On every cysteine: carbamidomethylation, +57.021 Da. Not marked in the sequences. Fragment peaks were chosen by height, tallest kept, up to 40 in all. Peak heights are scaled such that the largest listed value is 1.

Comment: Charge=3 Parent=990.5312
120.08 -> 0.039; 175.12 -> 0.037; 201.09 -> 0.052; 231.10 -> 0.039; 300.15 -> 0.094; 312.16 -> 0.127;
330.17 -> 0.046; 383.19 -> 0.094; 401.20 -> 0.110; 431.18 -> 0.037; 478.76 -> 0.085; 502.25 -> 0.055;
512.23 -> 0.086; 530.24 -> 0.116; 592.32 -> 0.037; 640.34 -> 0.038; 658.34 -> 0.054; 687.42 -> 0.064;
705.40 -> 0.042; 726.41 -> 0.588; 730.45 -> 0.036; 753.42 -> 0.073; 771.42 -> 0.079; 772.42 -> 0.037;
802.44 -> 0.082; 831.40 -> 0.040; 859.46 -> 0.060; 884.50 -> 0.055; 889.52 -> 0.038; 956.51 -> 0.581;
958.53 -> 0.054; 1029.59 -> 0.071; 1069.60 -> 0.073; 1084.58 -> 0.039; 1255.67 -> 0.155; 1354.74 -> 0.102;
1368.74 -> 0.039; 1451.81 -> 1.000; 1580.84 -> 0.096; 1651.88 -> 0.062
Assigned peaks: Imm-F = 120.08; y1 = 175.12; int IGE = 300.15; int LPGN(deam) = 383.19; y10^2 = 478.76; b7-H2O = 640.34; b7 = 658.34; y7 = 687.42; b8-H2O = 753.42; b8 = 771.42; y8 = 802.44; y9 = 859.46; b9 = 884.50; y10 = 956.51; y11 = 1069.60; b11 = 1084.58; y13 = 1255.67; y14 = 1368.74
First choice: LTAAETALIEAFNQQIGELPGN(deam)GAVTALR
Probability correct: 90%
Modifications: deamidation on N22
Cleavages seen: 12 of 28
Precursor neutral mass: 2968.572 Da
Residues whose order the peaks leave open: L1-A7, E10-A11, F12-Q15, G17-E18, G23-L28

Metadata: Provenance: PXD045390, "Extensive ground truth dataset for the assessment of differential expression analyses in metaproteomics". The sample was digested using trypsin. Fragmentation was carried out by HCD, with Orbitrap Exploris 480 as the instrument.